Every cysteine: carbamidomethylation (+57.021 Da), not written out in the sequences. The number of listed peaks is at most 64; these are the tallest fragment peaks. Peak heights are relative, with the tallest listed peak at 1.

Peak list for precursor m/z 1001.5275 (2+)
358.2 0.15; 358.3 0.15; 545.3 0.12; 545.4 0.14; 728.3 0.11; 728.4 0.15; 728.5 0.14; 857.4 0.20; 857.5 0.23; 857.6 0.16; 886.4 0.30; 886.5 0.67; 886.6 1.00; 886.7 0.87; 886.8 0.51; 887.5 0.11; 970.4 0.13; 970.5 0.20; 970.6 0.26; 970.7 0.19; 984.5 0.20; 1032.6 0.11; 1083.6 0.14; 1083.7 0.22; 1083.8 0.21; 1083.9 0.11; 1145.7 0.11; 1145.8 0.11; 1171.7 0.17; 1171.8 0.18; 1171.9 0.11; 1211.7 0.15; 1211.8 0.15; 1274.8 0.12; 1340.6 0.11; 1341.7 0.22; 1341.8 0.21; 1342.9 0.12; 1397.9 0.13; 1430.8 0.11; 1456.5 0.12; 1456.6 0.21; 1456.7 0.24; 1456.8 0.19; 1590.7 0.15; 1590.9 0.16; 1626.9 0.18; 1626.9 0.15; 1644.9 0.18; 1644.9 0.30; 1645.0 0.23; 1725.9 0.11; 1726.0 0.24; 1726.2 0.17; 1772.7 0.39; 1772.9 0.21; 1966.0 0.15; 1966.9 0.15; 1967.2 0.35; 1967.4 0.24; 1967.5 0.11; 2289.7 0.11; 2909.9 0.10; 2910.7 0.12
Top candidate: YIINTDAQILESSPVPNK
ID confidence: 90%
Not ruled out: none close
Modifications: none | Formula: C89H144N22O30 | Calculated mass: 2001.0419 Da | Precursor error: -0.7 ppm | Share of listed intensity explained: 18% | Bonds covered: 8 of 17 | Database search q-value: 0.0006 | Precursor neutral mass: 2001.040 Da | Cleavage: one end was not made by the enzyme | Residues the ladder does not order: Y1-I2, I3-T5, D6-A7, S12-V15, P16-K18
Matched peaks:
358.2 0.15 [y3]; 358.3 0.15 [?]; 545.3 0.12 [?]; 545.4 0.14 [?]; 728.3 0.11 [?]; 728.4 0.15 [y7]; 728.5 0.14 [?]; 857.4 0.20 [?]; 857.5 0.23 [y8]; 857.6 0.16 [?]; 886.4 0.30 [?]; 886.5 0.67 [?]; 886.6 1.00 [?]; 886.7 0.87 [?]; 886.8 0.51 [?]; 887.5 0.11 [?]; 970.4 0.13 [?]; 970.5 0.20 [?]; 970.6 0.26 [y9]; 970.7 0.19 [?]; 984.5 0.20 [?]; 1032.6 0.11 [b9]; 1083.6 0.14 [?]; 1083.7 0.22 [y10]; 1083.8 0.21 [?]; 1083.9 0.11 [?]; 1145.7 0.11 [b10]; 1145.8 0.11 [?]; 1171.7 0.17 [?]; 1171.8 0.18 [?]; 1171.9 0.11 [?]; 1211.7 0.15 [y11]; 1211.8 0.15 [?]; 1274.8 0.12 [b11]; 1340.6 0.11 [?]; 1341.7 0.22 [?]; 1341.8 0.21 [?]; 1342.9 0.12 [?]; 1397.9 0.13 [y13]; 1430.8 0.11 [b13-H2O]; 1456.5 0.12 [?]; 1456.6 0.21 [?]; 1456.7 0.24 [?]; 1456.8 0.19 [?]; 1590.7 0.15 [?]; 1590.9 0.16 [?]; 1626.9 0.18 [b15-H2O]; 1626.9 0.15 [?]; 1644.9 0.18 [?]; 1644.9 0.30 [b15]; 1645.0 0.23 [?]; 1725.9 0.11 [?]; 1726.0 0.24 [y16]; 1726.2 0.17 [?]; 1772.7 0.39 [?]; 1772.9 0.21 [?]; 1966.0 0.15 [?]; 1966.9 0.15 [?]; 1967.2 0.35 [?]; 1967.4 0.24 [?]; 1967.5 0.11 [?]; 2289.7 0.11 [?]; 2909.9 0.10 [?]; 2910.7 0.12 [?]

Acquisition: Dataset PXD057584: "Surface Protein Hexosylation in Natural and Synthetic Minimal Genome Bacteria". Species listed for the study: Mycoplasmoides genitalium G37 and Mycoplasma mycoides subsp. capri str. GM12. Digestion was done with trypsin. For these measurements the instrument was LTQ Orbitrap Velos Pro. Fragment masses are of low resolution, good to about 0.5 m/z.